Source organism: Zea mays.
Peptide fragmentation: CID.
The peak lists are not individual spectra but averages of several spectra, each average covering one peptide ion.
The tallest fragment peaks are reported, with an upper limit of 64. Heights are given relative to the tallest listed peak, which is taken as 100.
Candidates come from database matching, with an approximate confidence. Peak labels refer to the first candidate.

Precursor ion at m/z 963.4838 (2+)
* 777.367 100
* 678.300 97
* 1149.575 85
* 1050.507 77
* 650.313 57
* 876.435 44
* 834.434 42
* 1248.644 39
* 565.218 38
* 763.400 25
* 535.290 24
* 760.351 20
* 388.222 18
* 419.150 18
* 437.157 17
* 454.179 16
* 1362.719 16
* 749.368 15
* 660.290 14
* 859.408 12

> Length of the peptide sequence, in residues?
Peptide length = 17 residues.

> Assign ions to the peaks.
{"388.222": "y3", "419.150": "b4-H2O", "437.157": "b4", "535.290": "y4", "565.218": "b5", "650.313": "y5", "660.290": "b6-H2O", "678.300": "b6", "749.368": "a7", "763.400": "y6", "777.367": "b7", "834.434": "y7", "859.408": "b8-NH3", "876.435": "b8", "1050.507": "y9", "1149.575": "y10", "1248.644": "y11"}

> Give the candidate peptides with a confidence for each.
DYSAQLVVSEAIDFVNR (almost certain)

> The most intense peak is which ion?
m/z 777.367 is labelled b7, which refers to the first 7 residues (DYSAQLV), charge 1+.